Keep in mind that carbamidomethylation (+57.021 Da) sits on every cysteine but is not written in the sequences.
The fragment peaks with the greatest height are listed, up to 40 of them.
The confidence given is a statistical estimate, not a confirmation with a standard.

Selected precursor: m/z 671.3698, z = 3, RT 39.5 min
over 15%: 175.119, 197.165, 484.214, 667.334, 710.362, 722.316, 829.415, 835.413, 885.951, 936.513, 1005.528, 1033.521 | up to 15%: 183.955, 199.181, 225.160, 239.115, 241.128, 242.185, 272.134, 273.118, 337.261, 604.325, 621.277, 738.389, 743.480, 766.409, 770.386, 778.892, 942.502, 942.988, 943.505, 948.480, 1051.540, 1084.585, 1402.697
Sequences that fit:
1. KLLTHPDRN(deam)GIVYTLDR (confident, 98%)
Chemical formula: C89H146N26O27
Theoretical neutral mass: 2011.0851 Da
Matched intensity: 70%
Cleavages seen: 11 of 16
Order not fixed by the main ion series: P6-D7, G10-I11, Y13-D16
Explained peaks: y(1) at 175.119, b(2)-NH3 at 225.160, internal-TH at 239.115, b(2) at 242.185, y(2)-H2O at 272.134, y(2)-NH3 at 273.118, b(3)-H2O at 337.261, internal-PDRN(deam) at 484.214, y(10)++ at 604.325, y(5) at 667.334, y(12)++ at 710.362, y(6) at 766.409, y(13)-NH3++ at 770.386, y(13)++ at 778.892, y(14)++ at 829.415, y(15)++ at 885.951, y(8) at 936.513, y(16)++ at 942.502, y(9)-H2O at 1033.521, y(9) at 1051.540, y(12)-NH3 at 1402.697

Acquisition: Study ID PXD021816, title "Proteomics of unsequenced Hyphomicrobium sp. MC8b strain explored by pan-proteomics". Source organism: Hyphomicrobium sp. MC8b. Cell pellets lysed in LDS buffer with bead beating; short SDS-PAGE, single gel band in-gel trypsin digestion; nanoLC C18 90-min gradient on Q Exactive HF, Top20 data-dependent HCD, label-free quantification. Sample conditions: strain: MC8b; material: cells; medium: mineral minimal medium; time: exponential phase; genome: PRJEB40967. The protein sample was treated with trypsin for digestion. The instrument was Q Exactive HF.